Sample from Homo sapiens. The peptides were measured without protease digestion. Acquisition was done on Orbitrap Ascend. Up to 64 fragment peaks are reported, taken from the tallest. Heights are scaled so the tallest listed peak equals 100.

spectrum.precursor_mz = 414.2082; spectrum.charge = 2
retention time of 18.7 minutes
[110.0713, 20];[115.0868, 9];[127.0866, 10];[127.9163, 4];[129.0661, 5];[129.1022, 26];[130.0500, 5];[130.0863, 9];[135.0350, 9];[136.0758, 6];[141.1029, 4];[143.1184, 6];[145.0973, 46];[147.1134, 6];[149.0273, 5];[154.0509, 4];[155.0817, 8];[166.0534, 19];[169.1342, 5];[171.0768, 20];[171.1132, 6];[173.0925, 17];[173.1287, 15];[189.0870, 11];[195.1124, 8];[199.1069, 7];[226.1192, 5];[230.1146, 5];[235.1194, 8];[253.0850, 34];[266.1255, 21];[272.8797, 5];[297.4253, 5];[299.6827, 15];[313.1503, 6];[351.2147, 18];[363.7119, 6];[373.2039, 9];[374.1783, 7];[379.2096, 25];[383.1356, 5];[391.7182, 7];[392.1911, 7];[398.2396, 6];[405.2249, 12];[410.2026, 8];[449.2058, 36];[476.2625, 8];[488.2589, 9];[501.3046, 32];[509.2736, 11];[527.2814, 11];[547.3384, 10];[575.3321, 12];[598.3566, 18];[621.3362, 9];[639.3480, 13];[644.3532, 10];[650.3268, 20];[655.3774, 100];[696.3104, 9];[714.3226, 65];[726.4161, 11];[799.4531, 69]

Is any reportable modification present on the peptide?
Yes - oxidation on M8.

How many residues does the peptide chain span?
8 amino acid residues.

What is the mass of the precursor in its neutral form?
(m/z − 1.00728) × 2 = 826.402 Da.

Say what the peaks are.
166.0534 is y1 +M[Oxidation], 253.0850 is y2 +S, 449.2058 is y4 +PV, 714.3226 is y7 +GAH, 171.1132 is b2 +IG, 379.2096 is b4 +AH, 476.2625 is b5 +P, 575.3321 is b6 +V, 189.0870 is y2-CH4SO, 650.3268 is y7-CH4SO, 696.3104 is y7-H2O, 644.3532 is b7-H2O, 143.1184 is a2, 351.2147 is a4, 547.3384 is a6, 266.1255 is internal-GAH, 405.2249 is internal-AHPV, 110.0713 is immonium H

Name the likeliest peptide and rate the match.
IGAHPVSM[Oxidation]
Confidence: high

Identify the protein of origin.
Protein FAM168A (FAM168A, Q92567), residues 219 to 226.

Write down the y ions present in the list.
y1, y2, y4 and y7.

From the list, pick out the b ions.
b2, b4, b5 and b6.